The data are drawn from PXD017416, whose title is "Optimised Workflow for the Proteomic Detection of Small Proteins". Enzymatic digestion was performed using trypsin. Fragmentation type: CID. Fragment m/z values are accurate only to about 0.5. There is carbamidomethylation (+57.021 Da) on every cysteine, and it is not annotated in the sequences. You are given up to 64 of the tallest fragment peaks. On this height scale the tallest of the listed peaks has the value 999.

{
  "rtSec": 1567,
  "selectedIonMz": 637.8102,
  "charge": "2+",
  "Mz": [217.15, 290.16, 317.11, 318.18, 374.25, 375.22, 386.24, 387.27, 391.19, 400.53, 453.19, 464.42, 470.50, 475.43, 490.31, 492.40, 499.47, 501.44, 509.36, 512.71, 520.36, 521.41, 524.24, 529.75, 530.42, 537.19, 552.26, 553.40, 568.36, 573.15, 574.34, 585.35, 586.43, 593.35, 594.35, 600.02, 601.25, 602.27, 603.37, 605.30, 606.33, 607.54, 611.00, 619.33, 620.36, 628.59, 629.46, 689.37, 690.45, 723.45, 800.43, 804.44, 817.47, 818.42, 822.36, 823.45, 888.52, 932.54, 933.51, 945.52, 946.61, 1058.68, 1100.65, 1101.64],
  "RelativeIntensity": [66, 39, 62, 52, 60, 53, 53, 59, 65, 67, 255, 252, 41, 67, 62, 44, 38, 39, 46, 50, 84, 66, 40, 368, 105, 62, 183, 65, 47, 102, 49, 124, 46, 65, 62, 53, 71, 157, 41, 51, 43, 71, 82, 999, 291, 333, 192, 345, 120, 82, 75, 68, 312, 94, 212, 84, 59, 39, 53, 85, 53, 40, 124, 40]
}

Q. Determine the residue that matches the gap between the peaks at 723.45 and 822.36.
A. The gap amounts to 98.91; the matching residue is valine (V) at residue mass 99.07.

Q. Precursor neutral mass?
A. First m/z − 1.00728, then × 2: 1273.606 Da.

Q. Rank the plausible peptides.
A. SELQQHVYDR (secure, 99%)

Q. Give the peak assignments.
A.
529.75 → y8(2+)
689.37 → y5
628.59 → precursor-H2O(2+)
817.47 → y6
453.19 → y3
464.42 → y7-H2O(2+)
822.36 → b7
552.26 → y4
585.35 → y9-H2O(2+)
1100.65 → b9
690.45 → y5 isotope
818.42 → y6 isotope
945.52 → y7
823.45 → b7 isotope
723.45 → b6
800.43 → y6-NH3
804.44 → b7-H2O
217.15 → b2
553.40 → y4 isotope
946.61 → y7 isotope
568.36 → b5-H2O
1058.68 → y8
1101.64 → b9 isotope
290.16 → y2